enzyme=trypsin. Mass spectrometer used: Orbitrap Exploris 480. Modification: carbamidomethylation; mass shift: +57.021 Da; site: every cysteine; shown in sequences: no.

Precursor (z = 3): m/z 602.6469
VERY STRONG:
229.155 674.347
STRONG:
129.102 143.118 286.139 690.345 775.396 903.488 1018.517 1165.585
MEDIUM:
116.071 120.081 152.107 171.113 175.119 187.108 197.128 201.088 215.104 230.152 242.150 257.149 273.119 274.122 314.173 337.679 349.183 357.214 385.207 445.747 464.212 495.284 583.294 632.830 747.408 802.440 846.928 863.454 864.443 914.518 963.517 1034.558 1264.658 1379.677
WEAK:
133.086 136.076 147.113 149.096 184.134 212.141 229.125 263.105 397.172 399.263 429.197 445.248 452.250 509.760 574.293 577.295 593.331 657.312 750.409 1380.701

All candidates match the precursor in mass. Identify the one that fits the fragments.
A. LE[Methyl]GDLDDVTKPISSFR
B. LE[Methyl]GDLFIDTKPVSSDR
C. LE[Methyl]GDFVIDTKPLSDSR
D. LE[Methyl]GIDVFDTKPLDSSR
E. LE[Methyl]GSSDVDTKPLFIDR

Result: D, LE[Methyl]GIDVFDTKPLDSSR. b and y ions matched: 9 for A, 12 for B, 15 for C, 21 for D and 6 for E.

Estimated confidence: probable
Ions assigned:
mz,ion
120.081,immonium F
143.118,int(GI-CO)
171.113,int(GI)
175.119,y1
187.108,int(DV-CO)
201.088,int(E[Methyl]G)
212.141,int(TK-H2O)
215.104,int(DV)
229.155,a2
230.152,int(TK)
257.149,b2
263.105,int(FD)
286.139,int(GID)
314.173,b3
337.679,y6++
349.183,y3
385.207,int(GIDV)
429.197,int(E[Methyl]GID)
452.250,y8++
464.212,y4
509.760,y9++
574.293,y10-H2O++
577.295,y5
583.294,y10++
632.830,y11++
657.312,y6-NH3
674.347,y6
690.345,y12++
775.396,y14++
802.440,y7
846.928,y15++
903.488,y8
1018.517,y9
1165.585,y10
1264.658,y11
1379.677,y12